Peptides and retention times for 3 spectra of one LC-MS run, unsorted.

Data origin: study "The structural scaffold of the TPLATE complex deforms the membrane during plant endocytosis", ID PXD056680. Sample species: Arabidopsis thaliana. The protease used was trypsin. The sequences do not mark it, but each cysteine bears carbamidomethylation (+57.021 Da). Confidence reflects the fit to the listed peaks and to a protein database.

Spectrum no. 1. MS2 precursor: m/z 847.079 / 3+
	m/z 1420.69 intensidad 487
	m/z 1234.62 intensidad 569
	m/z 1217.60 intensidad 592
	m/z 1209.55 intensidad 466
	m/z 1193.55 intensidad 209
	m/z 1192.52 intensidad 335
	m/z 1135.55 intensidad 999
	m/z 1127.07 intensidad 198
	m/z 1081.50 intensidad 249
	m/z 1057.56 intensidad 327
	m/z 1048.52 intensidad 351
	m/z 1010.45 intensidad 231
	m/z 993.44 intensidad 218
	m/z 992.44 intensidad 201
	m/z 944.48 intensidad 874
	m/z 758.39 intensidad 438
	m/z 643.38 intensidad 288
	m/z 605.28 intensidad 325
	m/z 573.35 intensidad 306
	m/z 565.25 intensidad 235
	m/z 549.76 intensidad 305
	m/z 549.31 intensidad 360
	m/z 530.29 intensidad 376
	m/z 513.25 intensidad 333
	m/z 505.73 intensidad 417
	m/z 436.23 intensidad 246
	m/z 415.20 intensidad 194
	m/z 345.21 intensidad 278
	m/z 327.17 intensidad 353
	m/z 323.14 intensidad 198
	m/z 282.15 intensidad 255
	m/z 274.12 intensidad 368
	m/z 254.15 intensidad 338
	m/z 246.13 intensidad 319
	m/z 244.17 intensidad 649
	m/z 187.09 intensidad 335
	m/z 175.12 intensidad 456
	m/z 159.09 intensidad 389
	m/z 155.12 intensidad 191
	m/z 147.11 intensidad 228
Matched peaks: y1 +K = 147.11; y2 +P = 244.17; y3 +T = 345.21; y5 +NA = 530.29; y6 +I = 643.38; y8 +WD = 944.48; y9 +L = 1057.56; y10 +C = 1217.60; b3 +QGH = 323.14; b4 +L = 436.23; b5 +L = 549.31; b10 = 1010.45; b10++ = 505.73; b11 +A = 1081.50; b12 +Q = 1209.55; b12++ = 605.28; b10-H2O = 992.44; b10-NH3 = 993.44; b12-NH3 = 1192.52; IC-CO internal = 246.13; IC internal = 274.12; LWD internal = 415.20; immonium W = 159.09
Suggested sequence: QGHLLSGSDDAQICLWDINATPK
Estimated confidence: confident
RT (min): 114.5

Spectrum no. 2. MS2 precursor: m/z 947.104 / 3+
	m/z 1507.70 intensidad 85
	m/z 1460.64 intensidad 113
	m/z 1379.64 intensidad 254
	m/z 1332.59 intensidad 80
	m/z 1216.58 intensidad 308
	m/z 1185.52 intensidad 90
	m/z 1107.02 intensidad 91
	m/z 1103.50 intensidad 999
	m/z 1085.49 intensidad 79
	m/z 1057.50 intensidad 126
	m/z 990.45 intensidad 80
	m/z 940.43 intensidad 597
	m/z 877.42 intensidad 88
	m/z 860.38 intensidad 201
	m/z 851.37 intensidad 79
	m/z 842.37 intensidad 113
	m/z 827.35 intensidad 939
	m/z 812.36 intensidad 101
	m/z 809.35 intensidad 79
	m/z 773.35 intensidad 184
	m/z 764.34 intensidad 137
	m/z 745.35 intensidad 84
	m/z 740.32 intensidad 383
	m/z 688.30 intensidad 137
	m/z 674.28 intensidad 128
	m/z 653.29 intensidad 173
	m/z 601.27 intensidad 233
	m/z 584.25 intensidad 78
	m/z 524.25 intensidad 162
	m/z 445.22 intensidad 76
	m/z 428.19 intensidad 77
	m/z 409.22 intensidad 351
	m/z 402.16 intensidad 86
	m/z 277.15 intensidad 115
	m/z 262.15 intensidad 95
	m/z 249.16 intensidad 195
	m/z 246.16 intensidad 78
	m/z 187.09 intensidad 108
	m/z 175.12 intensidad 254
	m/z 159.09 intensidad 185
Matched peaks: y1 +R = 175.12; y2 +A = 246.16; y3 +Y = 409.22; y4 +D = 524.25; y5 +E = 653.29; y6 +S = 740.32; y7 +S = 827.35; y8 +L = 940.43; y9 +Y = 1103.50; y10 +I = 1216.58; y11 +Y = 1379.64; y12 +Q = 1507.70; y17++ = 990.45; b6 = 674.28; b7 +V = 773.35; b8 +S = 860.38; b12 = 1185.52; b13 +F = 1332.59; b14 +Q = 1460.64; y7-H2O = 809.35; y9-H2O = 1085.49; y12-H2O++ = 745.35; b8-H2O = 842.37; YI-CO internal = 249.16; YI internal = 277.15; PGNGFQ internal = 601.27; immonium W = 159.09
Suggested sequence: VGWSDEVSPGNGFQYIYLSSEDYAR
Estimated confidence: confident
RT (min): 135.6

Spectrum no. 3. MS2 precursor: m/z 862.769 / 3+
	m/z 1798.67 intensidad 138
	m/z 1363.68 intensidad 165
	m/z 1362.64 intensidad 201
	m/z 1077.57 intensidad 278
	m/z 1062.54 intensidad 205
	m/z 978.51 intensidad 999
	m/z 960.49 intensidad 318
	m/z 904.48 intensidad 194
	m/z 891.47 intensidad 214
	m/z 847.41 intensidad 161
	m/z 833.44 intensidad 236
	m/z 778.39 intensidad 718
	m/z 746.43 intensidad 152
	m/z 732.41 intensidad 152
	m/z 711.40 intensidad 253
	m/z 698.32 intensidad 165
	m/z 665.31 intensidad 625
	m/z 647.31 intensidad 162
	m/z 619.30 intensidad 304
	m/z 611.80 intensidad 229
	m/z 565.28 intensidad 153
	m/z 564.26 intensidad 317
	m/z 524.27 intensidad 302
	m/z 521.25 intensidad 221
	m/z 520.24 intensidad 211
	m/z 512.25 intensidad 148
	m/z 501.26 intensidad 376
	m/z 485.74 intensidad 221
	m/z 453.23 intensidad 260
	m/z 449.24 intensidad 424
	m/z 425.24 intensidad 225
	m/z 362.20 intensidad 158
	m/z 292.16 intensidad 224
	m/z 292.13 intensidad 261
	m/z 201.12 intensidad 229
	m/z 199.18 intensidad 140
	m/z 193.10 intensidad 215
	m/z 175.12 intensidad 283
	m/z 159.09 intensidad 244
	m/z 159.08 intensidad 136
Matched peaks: y4 = 362.20; y5 +S = 449.24; y6 +D = 564.26; y7 +T = 665.31; y8 +L = 778.39; y9 +L = 891.47; y10 +S = 978.51; y11 +V = 1077.57; b5 = 619.30; b7 +ID = 847.41; b8 +I = 960.49; b12 = 1362.64; GT internal = 159.08; SL internal = 201.12; YQ internal = 292.13; DYQL internal = 520.24
Suggested sequence: VDYQLIDITEDGFVSLLTDSGGTK
Estimated confidence: confident
RT (min): 167.9